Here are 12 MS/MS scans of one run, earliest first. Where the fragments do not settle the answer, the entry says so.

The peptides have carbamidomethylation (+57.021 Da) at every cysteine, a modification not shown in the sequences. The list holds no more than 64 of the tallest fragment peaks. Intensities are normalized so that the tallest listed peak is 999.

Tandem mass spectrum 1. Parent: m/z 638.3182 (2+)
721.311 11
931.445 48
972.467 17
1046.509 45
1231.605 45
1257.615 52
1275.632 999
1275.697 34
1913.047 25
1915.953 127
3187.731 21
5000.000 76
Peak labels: [(721.311, "y6"), (972.467, "b9"), (1275.632, "precursor")]
Top hit: GDIRISSNEER
Est. probability: 0.60

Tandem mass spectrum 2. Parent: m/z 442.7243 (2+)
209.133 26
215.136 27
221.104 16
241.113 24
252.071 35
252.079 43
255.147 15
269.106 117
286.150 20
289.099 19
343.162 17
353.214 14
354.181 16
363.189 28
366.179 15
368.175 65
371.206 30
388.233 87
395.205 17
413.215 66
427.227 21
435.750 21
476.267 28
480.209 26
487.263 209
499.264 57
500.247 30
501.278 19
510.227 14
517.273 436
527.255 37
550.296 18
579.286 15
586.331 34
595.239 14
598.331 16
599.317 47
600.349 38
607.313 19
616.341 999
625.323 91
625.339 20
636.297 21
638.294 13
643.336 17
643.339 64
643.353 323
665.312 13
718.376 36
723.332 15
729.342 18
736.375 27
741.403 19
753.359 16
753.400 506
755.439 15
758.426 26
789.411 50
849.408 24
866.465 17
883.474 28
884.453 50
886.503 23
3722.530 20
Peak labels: [(388.233, "y3 +NVR"), (517.273, "y4 +E"), (616.341, "y5 +V"), (753.400, "y6 +H"), (269.106, "b2 +MH"), (368.175, "b3 +V"), (371.206, "y3-NH3"), (499.264, "y4-H2O"), (500.247, "y4-NH3"), (598.331, "y5-H2O"), (599.317, "y5-NH3"), (736.375, "y6-NH3"), (241.113, "a2"), (343.162, "int. VEN"), (366.179, "int. HVE")]
Top hit: MHVENVR
Est. probability: 0.95
Calculated monoisotopic mass: 883.4334 Da | Mass error: +0.7 ppm | Matched intensity: 58% | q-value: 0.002

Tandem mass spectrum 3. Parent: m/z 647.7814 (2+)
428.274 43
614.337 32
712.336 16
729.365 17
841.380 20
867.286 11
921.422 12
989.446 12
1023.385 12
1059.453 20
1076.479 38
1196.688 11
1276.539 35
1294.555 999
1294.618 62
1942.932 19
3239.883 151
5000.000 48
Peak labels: [(428.274, "y3 +RPR"), (614.337, "y5 +AD"), (729.365, "y6 +D"), (989.446, "y8 +ME"), (1076.479, "y9 +S"), (867.286, "b8"), (1023.385, "b9 +R"), (712.336, "y6-NH3"), (841.380, "y7-NH3"), (1059.453, "y9-NH3"), (1294.555, "precursor")]
Top hit: AM[+15.9949]SMEDADRPR
Est. probability: 0.90
Calculated monoisotopic mass: 1293.5442 Da | Mass error: +3.1 ppm | Matched intensity: 78% | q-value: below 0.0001

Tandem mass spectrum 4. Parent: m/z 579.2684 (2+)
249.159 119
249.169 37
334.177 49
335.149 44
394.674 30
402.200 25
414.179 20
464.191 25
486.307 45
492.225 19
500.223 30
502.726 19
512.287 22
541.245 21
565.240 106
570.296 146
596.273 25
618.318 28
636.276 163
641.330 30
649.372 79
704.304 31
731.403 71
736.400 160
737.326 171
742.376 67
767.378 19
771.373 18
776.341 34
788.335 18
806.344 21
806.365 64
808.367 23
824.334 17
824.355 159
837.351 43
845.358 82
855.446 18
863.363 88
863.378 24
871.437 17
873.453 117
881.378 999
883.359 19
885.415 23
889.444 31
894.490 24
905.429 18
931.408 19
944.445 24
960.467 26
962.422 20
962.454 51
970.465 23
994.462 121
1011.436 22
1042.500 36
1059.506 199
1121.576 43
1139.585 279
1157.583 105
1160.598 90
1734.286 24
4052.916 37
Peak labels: [(335.149, "y2 +CR"), (464.191, "y3 +E"), (565.240, "y4 +T"), (636.276, "y5 +A"), (737.326, "y6 +T"), (824.355, "y7 +S"), (881.378, "y8 +G"), (994.462, "y9 +L"), (334.177, "b3 +YLG"), (806.344, "y7-H2O"), (863.363, "y8-H2O"), (249.159, "a2")]
Top hit: YLGSTATECR
Est. probability: 0.99
Calculated monoisotopic mass: 1156.5183 Da | Mass error: +3.4 ppm | Matched intensity: 45% | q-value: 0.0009

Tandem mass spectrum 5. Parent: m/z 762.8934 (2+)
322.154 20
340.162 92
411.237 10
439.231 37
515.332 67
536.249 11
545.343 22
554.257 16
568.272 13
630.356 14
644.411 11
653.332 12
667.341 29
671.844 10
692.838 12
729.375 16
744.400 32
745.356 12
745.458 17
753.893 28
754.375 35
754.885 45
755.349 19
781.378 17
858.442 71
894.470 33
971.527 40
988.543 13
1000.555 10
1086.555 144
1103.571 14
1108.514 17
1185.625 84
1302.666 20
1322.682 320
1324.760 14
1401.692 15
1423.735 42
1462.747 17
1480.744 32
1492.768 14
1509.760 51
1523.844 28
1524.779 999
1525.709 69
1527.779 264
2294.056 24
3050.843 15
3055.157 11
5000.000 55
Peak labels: [(515.332, "y5"), (630.356, "y6 +D"), (744.400, "y7 +N"), (858.442, "y8 +N"), (971.527, "y9 +L"), (1086.555, "y10 +D"), (1185.625, "y11 +V"), (1322.682, "y12 +H"), (1423.735, "y13 +T"), (340.162, "b3 +TTH"), (439.231, "b4 +V"), (554.257, "b5 +D"), (667.341, "b6 +L"), (781.378, "b7 +N"), (653.332, "y12-NH3²⁺"), (322.154, "b3-H2O"), (536.249, "b5-H2O"), (411.237, "a4"), (753.893, "precursor-H2O²⁺"), (754.375, "precursor-NH3²⁺"), (1524.779, "precursor")]
Top hit: TTHVDLNNDGIIGR
Est. probability: 0.99
Calculated monoisotopic mass: 1523.7692 Da | Mass error: +2.0 ppm | Matched intensity: 70% | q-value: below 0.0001

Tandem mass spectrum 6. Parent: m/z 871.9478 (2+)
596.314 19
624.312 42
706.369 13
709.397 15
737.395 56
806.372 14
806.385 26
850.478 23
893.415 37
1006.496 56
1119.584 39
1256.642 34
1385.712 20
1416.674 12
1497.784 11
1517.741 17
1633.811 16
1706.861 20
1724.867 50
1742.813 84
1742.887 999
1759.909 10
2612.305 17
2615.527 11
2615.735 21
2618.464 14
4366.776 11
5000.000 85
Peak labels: [(806.385, "y7"), (893.415, "y8 +S"), (1006.496, "y9 +L"), (1119.584, "y10 +I"), (1256.642, "y11 +H"), (1497.784, "y14 +IGA"), (624.312, "b7"), (737.395, "b8 +I"), (850.478, "b9 +L"), (596.314, "a7"), (709.397, "a8"), (1742.887, "precursor")]
Top hit: GSTIGAHILSGACIETR
Est. probability: 0.90
Calculated monoisotopic mass: 1741.8781 Da | Mass error: +1.7 ppm | Matched intensity: 76% | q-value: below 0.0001

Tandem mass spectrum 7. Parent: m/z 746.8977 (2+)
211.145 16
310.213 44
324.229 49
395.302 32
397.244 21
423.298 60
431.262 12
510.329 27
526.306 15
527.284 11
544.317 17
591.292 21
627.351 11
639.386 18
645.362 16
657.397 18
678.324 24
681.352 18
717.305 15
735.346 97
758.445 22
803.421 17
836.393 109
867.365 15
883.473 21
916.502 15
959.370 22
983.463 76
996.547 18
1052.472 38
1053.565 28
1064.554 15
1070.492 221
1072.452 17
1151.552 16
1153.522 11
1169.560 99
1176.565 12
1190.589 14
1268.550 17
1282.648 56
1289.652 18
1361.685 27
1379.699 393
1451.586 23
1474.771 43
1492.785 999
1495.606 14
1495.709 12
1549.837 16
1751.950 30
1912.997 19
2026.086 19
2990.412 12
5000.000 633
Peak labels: [(431.262, "y4"), (591.292, "y5 +C"), (678.324, "y6 +S"), (735.346, "y7 +G"), (836.393, "y8 +T"), (983.463, "y9 +F"), (1070.492, "y10 +S"), (1169.560, "y11 +V"), (1282.648, "y12 +L"), (1379.699, "y13 +P"), (211.145, "b2 +IP"), (324.229, "b3 +L"), (423.298, "b4 +V"), (510.329, "b5 +S"), (657.397, "b6 +F"), (758.445, "b7 +T"), (1190.589, "b11"), (1289.652, "b12 +V"), (1151.552, "y11-H2O"), (1361.685, "y13-H2O"), (681.352, "y13-H2O²⁺"), (639.386, "b6-H2O"), (395.302, "a4"), (1492.785, "precursor"), (310.213, "int. PLV"), (397.244, "int. PLVS"), (544.317, "int. PLVSF"), (645.362, "int. PLVSFT")]
Top hit: IPLVSFTGSCQVGK
Est. probability: 0.99
Calculated monoisotopic mass: 1491.7756 Da | Mass error: +3.5 ppm | Matched intensity: 69% | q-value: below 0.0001

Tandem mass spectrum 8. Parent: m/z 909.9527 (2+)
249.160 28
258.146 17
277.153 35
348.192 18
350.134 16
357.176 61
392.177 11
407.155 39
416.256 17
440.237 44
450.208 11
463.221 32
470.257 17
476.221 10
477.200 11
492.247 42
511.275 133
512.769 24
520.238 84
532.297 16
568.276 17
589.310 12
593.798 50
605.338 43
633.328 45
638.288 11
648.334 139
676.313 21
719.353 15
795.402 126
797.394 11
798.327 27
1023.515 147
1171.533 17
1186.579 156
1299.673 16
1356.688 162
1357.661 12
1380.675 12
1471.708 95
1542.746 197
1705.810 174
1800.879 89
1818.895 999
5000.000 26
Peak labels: [(440.237, "y4"), (511.275, "y5 +A"), (648.334, "y6 +H"), (795.402, "y7 +F"), (1023.515, "y9 +DL"), (1186.579, "y10 +Y"), (593.798, "y10²⁺"), (1299.673, "y11 +I"), (1356.688, "y12 +G"), (1471.708, "y13 +D"), (1542.746, "y14 +A"), (1705.810, "y15 +Y"), (277.153, "b2 +IY"), (348.192, "b3 +A"), (463.221, "b4 +D"), (520.238, "b5 +G"), (633.328, "b6 +I"), (249.160, "a2"), (492.247, "a5"), (1818.895, "precursor"), (350.134, "int. YAD"), (357.176, "int. ADGI"), (407.155, "int. YADG")]
Top hit: IYADGIYDLFHAGHAR
Est. probability: 0.99
Calculated monoisotopic mass: 1817.8849 Da | Mass error: +3.3 ppm | Matched intensity: 86% | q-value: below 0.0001

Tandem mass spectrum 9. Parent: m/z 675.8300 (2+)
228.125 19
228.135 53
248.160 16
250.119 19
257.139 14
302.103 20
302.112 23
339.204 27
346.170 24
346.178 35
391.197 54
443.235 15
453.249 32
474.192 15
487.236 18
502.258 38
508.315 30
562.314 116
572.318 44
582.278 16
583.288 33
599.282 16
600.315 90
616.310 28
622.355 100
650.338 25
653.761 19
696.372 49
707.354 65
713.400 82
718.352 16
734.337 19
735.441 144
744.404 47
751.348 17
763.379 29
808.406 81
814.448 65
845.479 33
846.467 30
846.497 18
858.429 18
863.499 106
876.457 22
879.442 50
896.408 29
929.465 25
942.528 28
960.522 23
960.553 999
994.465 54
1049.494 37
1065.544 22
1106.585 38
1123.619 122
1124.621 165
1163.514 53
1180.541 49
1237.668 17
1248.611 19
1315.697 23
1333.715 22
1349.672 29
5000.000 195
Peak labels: [(650.338, "y5"), (707.354, "y6 +G"), (808.406, "y7 +T"), (879.442, "y8 +A"), (994.465, "y9 +D"), (1180.541, "y10 +W"), (744.404, "y7-CH4SO"), (1163.514, "y10-NH3")]
Top hit: AVWDATGGLWM[+15.9949]K
Est. probability: 0.90
Calculated monoisotopic mass: 1349.6438 Da | Mass error: +1.2 ppm | Matched intensity: 11% | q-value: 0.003
Probably co-isolated: LNYPQINFITK, 2+, precursor 675.87. Ions: b2 228.135, y2 248.160, b3 391.197, y4 508.315, b5 616.310, y5 622.355, y6 735.441, y7 863.499, y8 960.553, y9 1123.619

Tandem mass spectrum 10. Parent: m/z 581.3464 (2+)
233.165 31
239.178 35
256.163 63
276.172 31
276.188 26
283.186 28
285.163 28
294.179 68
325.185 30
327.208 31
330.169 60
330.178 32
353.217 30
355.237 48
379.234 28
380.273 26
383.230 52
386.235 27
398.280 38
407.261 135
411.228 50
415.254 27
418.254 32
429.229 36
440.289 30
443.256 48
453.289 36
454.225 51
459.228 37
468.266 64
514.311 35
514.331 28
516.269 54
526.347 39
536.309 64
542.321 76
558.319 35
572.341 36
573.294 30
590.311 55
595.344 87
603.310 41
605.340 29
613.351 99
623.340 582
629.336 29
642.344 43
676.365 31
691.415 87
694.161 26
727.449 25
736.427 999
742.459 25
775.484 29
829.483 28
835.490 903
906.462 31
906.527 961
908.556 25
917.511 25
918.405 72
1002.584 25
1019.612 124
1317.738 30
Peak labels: [(294.179, "y2 +FK"), (407.261, "y3 +L"), (536.309, "y4 +E"), (623.340, "y5 +S"), (736.427, "y6 +L"), (835.490, "y7 +V"), (418.254, "y7²⁺"), (906.527, "y8 +A"), (1019.612, "y9 +L"), (256.163, "b3 +AAL"), (327.208, "b4 +A"), (276.172, "y2-H2O"), (605.340, "y5-H2O"), (1002.584, "y9-NH3"), (572.341, "precursor-H2O²⁺")]
Top hit: AALAVLSELFK
Est. probability: 0.99
Calculated monoisotopic mass: 1160.6805 Da | Mass error: -1.9 ppm | Matched intensity: 67% | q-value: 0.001

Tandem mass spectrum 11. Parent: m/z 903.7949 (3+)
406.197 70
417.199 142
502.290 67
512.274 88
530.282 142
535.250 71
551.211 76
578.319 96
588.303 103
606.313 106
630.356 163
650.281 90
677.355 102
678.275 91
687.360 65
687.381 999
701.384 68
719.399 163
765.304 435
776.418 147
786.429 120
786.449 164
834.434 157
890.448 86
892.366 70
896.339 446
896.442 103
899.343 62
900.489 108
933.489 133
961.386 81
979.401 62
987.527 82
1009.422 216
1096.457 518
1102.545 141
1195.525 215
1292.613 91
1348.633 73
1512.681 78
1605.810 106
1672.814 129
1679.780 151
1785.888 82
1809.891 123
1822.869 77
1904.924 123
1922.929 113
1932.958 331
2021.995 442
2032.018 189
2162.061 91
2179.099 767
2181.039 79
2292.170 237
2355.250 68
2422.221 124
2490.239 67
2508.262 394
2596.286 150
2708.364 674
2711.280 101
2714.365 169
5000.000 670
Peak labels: [(630.356, "y7"), (687.381, "y8 +G"), (786.449, "y9 +V"), (2422.221, "y23"), (2596.286, "y25 +SS"), (417.199, "b4"), (530.282, "b5 +I"), (677.355, "b6 +F"), (776.418, "b7 +V"), (2162.061, "y21-H2O"), (512.274, "b5-H2O"), (578.319, "b10-H2O²⁺"), (896.442, "b16-NH3²⁺"), (502.290, "a5")]
Top hit: LSSEIFVFLHGFTKDSDVGGGGQIAK
Est. probability: 0.90
Calculated monoisotopic mass: 2708.3810 Da | Mass error: -6.7 ppm | Matched intensity: 22% | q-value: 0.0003

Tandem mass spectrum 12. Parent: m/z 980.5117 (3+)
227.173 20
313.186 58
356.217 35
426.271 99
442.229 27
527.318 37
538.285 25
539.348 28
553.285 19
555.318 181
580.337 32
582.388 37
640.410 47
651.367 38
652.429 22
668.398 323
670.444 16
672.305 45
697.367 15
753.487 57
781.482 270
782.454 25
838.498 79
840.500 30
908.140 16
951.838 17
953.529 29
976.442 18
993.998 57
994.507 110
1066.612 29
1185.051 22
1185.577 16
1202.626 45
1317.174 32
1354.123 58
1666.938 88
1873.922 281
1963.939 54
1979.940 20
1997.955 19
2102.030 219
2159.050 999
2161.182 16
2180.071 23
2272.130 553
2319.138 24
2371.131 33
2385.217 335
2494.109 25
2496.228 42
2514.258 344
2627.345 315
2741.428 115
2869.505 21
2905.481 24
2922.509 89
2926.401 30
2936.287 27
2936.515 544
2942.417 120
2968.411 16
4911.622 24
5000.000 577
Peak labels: [(553.285, "y4"), (1202.626, "y10"), (1873.922, "y16"), (993.998, "y17²⁺ +L"), (2102.030, "y18 +D"), (2159.050, "y19 +G"), (2272.130, "y20 +I"), (2385.217, "y21 +L"), (2514.258, "y22 +E"), (2627.345, "y23 +L"), (313.186, "b3 +AQI"), (426.271, "b4 +L"), (555.318, "b5 +E"), (668.398, "b6 +L"), (781.482, "b7 +I"), (838.498, "b8 +G"), (953.529, "b9 +D"), (1066.612, "b10 +L"), (2496.228, "y22-H2O"), (538.285, "b5-NH3"), (651.367, "b6-NH3"), (527.318, "a5"), (753.487, "a7"), (356.217, "int. ILE"), (672.305, "int. PEADMK"), (994.507, "y17²⁺ isotope")]
Top hit: AQILELIGDLPEADMKPPENVLFVCK
Est. probability: 0.90
Calculated monoisotopic mass: 2938.5184 Da | Mass error: -1.7 ppm | Matched intensity: 66% | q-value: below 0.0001

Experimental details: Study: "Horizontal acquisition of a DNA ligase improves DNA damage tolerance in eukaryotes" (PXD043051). Derived from Adineta vaga. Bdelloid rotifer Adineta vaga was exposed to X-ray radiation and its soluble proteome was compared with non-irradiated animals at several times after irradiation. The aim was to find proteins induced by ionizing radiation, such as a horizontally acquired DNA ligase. Experimental condition: material: whole animal soluble protein extract. Digestion enzyme: trypsin. Measured on timsTOF Pro.